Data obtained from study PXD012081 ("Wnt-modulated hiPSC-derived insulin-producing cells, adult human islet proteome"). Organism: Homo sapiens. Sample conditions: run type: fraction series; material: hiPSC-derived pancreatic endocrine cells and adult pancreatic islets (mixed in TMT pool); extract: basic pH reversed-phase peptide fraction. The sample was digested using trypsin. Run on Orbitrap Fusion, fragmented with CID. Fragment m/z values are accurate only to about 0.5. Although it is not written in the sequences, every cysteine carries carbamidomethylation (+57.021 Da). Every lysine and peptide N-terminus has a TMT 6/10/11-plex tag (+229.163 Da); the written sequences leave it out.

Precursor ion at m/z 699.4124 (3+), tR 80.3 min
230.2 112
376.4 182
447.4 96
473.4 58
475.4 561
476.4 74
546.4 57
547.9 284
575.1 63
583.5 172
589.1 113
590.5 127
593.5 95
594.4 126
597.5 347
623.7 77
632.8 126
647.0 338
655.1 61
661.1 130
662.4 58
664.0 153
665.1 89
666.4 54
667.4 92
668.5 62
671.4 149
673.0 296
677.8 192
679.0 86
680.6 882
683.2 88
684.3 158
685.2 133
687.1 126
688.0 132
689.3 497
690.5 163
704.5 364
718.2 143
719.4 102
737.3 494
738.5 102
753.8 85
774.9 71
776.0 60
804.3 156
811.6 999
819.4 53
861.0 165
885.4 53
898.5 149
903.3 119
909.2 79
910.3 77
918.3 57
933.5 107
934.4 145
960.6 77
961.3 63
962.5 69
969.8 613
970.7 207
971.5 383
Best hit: AASYDKVVDVDVK [very strong, 99%]
Modifications: only the fixed ones
Chemical formula: C86[13C]12H161N18[15N]3O28
Monoisotopic mass: 2095.2134 Da
Precursor mass error: +1.0 ppm
Intensity explained: 52%
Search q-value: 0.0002
Source protein: Kinesin-like protein KIF3B (KIF3B, O15066)
Position in protein: 25-37
Observed mass: 2095.215 Da
Stretches of unproven order: A2-S3, Y4-D5
Fragment ions: 811.6 b11++, 680.6 y8++, 475.4 y2, 689.3 y4, 737.3 b5, 704.5 b9++, 597.5 b7++, 647.0 b8++, 547.9 b6++, 376.4 y1, 861.0 b12++, 804.3 y5, 898.5 y12++, 671.4 y4-H2O or y8-H2O++, 590.5 y3, 738.5 b5 isotope, 753.8 b10++, 476.4 y2 isotope, 819.4 y10++